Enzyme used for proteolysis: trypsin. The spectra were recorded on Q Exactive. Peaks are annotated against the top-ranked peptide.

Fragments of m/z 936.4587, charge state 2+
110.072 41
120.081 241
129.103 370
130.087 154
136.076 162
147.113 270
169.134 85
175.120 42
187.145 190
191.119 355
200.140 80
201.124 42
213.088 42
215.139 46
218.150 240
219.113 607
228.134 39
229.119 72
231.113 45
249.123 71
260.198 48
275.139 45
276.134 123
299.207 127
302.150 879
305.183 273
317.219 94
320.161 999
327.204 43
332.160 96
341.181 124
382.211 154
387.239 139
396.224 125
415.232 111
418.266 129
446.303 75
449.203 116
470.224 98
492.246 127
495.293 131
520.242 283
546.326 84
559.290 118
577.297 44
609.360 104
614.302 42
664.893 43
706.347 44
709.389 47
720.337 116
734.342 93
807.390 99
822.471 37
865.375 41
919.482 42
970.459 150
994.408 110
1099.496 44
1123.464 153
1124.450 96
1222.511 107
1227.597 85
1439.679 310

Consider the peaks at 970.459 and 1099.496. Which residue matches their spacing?
The difference is 129.037, which corresponds to glutamate (E), residue mass 129.043.

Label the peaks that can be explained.
* 147.11 = y1 +K
* 218.15 = y2 +A
* 317.22 = y3 +V
* 706.35 = y6 +MEE
* 807.39 = y7 +T
* 970.46 = y8 +Y
* 1099.50 = y9 +E
* 1227.60 = y10 +K
* 614.30 = y10^2
* 1439.68 = y12 +PD
* 720.34 = y12^2
* 219.11 = b2 +AF
* 320.16 = b3 +T
* 129.10 = y1-H2O
* 130.09 = y1-NH3
* 200.14 = y2-H2O
* 201.12 = y2-NH3
* 299.21 = y3-H2O
* 302.15 = b3-H2O
* 415.23 = b4-H2O
* 191.12 = a2
* 187.15 = internal TI-CO
* 213.09 = internal PD
* 215.14 = internal TI
* 229.12 = internal EV
* 231.11 = internal FT-H2O
* 249.12 = internal FT
* 341.18 = internal PDK
* 470.22 = internal PDKE
* 734.34 = internal PDKEYT
* 120.08 = immonium F
* 136.08 = immonium Y

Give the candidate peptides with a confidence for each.
AFTIPDKEYTMEEVAK (99%)

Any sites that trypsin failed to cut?
The peptide has 1, after K7.

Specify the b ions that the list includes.
b2 and b3.

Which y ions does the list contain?
y1, y2, y3, y6, y7, y8, y9, y10 and y12.

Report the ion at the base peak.
mz=320.161; ion=b3; description=the first 3 residues (AFT), charge 1+